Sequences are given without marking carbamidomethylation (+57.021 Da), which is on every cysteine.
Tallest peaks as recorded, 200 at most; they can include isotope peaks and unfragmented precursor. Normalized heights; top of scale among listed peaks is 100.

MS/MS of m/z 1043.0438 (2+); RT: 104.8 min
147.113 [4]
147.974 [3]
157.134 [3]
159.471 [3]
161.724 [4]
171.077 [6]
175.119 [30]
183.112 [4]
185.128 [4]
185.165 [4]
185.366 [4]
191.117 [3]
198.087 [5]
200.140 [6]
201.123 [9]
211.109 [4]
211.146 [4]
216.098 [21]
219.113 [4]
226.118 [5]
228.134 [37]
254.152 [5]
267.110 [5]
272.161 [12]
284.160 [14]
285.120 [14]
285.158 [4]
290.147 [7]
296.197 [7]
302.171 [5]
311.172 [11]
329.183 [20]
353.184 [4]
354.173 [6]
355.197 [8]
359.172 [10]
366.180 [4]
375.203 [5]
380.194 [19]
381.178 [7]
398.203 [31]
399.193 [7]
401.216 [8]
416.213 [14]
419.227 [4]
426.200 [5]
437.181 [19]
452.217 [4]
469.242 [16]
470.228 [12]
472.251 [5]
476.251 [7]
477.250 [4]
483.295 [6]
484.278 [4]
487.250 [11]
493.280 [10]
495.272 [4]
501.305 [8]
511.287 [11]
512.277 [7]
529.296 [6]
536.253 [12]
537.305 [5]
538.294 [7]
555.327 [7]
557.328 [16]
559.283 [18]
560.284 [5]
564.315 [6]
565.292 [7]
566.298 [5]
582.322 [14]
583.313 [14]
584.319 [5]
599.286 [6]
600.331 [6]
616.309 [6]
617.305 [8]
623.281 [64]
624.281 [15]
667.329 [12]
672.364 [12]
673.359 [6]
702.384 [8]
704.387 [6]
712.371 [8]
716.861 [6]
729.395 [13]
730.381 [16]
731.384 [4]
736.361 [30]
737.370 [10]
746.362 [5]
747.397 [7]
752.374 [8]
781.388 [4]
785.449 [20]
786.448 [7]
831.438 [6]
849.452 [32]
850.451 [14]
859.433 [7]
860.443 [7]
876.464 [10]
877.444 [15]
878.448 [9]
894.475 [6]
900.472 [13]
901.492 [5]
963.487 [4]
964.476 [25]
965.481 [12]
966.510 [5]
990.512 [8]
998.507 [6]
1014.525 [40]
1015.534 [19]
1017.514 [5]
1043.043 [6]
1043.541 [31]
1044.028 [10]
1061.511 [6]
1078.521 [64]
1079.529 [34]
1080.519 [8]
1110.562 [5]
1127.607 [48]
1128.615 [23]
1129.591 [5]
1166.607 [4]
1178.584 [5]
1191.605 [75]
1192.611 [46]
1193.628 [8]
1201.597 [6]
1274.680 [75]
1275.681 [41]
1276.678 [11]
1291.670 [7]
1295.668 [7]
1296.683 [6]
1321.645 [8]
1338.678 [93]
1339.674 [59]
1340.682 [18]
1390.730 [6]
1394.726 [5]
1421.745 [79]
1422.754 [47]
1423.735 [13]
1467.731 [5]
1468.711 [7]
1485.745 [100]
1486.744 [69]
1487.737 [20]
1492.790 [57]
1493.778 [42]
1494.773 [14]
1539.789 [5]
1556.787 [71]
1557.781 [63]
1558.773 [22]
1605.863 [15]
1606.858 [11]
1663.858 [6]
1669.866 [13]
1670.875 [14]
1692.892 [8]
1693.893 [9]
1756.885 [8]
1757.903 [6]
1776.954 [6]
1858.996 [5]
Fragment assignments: 157.134 [internal-LA-CO], 175.119 [y1+], 183.112 [internal-SL-H2O], 185.128 [internal-LA], 191.117 [internal-AF-CO], 198.087 [internal-NT-H2O], 200.140 [a2+], 201.123 [internal-SL], 211.109 [b2-NH3+], 216.098 [internal-NT], 219.113 [internal-AF], 228.134 [b2+], 254.152 [internal-SLA-H2O], 272.161 [internal-SLA], 284.160 [internal-TSL-H2O], 290.147 [y2+], 302.171 [internal-TSL], 311.172 [b3-H2O+], 329.183 [b3+], 366.180 [internal-AFF], 375.203 [internal-FLN], 398.203 [b4-H2O+], 399.193 [b4-NH3+], 416.213 [b4+], 419.227 [internal-SLAF], 437.181 [y3+], 472.251 [y4-CH4SO+], 501.305 [a5+], 511.287 [b5-H2O+], 512.277 [b5-NH3+], 529.296 [b5+], 536.253 [y4+], 559.283 [y5-CH4SO+], 560.284 [y5-CH4SO+ isotope], 582.322 [b6-H2O+], 583.313 [b6-NH3+], 584.319 [b6-NH3+ isotope], 600.331 [b6+], 623.281 [y5+], 624.281 [y5+ isotope], 672.364 [y6-CH4SO+], 729.395 [b7-H2O+], 730.381 [b7-NH3+], 731.384 [b7-NH3+ isotope], 736.361 [y6+], 737.370 [y6+ isotope], 747.397 [b7+], 785.449 [y7-CH4SO+], 786.448 [y7-CH4SO+ isotope], 831.438 [y7-H2O+], 849.452 [y7+], 850.451 [y7+ isotope], 876.464 [b8-H2O+], 877.444 [b8-NH3+], 878.448 [b8-NH3+ isotope], 894.475 [b8+], 964.476 [y8+], 965.481 [y8+ isotope], 1014.525 [y9-CH4SO+], 1015.534 [y9-CH4SO+ isotope], 1043.043 [p++], 1061.511 [y9-NH3+], 1078.521 [y9+], 1079.529 [y9+ isotope], 1127.607 [y10-CH4SO+], 1128.615 [y10-CH4SO+ isotope], 1191.605 [y10+], 1192.611 [y10+ isotope], 1274.680 [y11-CH4SO+], 1275.681 [y11-CH4SO+ isotope], 1276.678 [y11-CH4SO+ 2nd isotope], 1321.645 [y11-NH3+], 1338.678 [y11+], 1339.674 [y11+ isotope], 1340.682 [y11+ 2nd isotope], 1421.745 [y12-CH4SO+], 1422.754 [y12-CH4SO+ isotope], 1467.731 [y12-H2O+], 1468.711 [y12-NH3+], 1485.745 [y12+], 1486.744 [y12+ isotope], 1487.737 [y12+ 2nd isotope], 1492.790 [y13-CH4SO+], 1556.787 [y13+], 1557.781 [y13+ isotope], 1558.773 [y13+ 2nd isotope], 1605.863 [y14-CH4SO+], 1606.858 [y14-CH4SO+ isotope], 1669.866 [y14+], 1670.875 [y14+ isotope], 1692.892 [y15-CH4SO+], 1693.893 [y15-CH4SO+ isotope], 1756.885 [y15+], 1757.903 [y15+ isotope]
Assignment: LNTSLAFFLNDLLSVM(+15.99)DR
Posterior probability: 0.98
Modifications: oxidation on M16
Formula: C93H149N23O29S
Calculated monoisotopic mass: 2084.0612 Da
Error: +5.7 ppm
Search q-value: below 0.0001
Protein: Dedicator of cytokinesis protein 7 (DOCK7, Q96N67)
Protein positions: 1070-1087
Measured neutral mass: 2084.073 Da
Residues the ladder does not order: L1-N2

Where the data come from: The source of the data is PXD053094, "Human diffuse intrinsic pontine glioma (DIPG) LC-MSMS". The sample material stems from Homo sapiens. The sample: material: anti-Flag immunoprecipitate from whole-cell lysate; extract: Flag affinity pull-down, SDS-PAGE gel bands. Digestion was done with trypsin. The measurements used Q Exactive HF as the mass spectrometer and HCD for fragmentation.